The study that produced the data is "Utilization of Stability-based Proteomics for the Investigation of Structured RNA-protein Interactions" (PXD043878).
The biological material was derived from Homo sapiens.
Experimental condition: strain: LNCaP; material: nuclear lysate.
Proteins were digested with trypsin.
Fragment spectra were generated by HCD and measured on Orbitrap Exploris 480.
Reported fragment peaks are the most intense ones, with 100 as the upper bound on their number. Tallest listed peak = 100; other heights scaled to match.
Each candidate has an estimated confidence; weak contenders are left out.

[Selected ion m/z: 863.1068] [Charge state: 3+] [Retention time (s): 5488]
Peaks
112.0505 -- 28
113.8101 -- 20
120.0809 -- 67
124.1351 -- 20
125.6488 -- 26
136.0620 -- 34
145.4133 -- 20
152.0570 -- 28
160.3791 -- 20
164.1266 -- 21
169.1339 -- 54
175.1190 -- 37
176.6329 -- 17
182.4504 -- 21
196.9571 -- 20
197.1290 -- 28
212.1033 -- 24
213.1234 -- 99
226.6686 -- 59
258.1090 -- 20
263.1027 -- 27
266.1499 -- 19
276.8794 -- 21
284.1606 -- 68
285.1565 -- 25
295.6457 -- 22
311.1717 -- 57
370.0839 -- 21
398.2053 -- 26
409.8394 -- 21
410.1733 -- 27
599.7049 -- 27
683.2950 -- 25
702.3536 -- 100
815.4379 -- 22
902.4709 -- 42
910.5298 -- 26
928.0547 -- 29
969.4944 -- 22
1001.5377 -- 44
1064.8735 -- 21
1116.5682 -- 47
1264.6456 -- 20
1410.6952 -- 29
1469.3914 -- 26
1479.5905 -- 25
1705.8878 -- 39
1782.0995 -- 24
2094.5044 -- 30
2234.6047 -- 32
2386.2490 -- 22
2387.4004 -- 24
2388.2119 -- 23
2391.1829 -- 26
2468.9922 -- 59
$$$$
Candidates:
#1 [Acetyl]-AVANSSPVNPVVFFDVSIGGQEVGR: 0.90
PTMs: acetylation on the N-terminus
Molecular formula: C115H179N31O37
Calculated mass: 2586.3078 Da
Mass error: -3.6 ppm
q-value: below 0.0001
Order not fixed by the main ion series: A1-V2, S5-N9, P10-V12, G19-G24
Labelled peaks:
ion	m/z
y1	175.1190
y7	702.3536
y8	815.4379
y9	902.4709
y10	1001.5377
y11	1116.5682
y13	1410.6952
y16	1705.8878
b2	213.1234
b3	284.1606
b4	398.2053
b3-H2O	266.1499
internal VAN	285.1565
internal PVN	311.1717
internal FFD	410.1733
F immonium	120.0809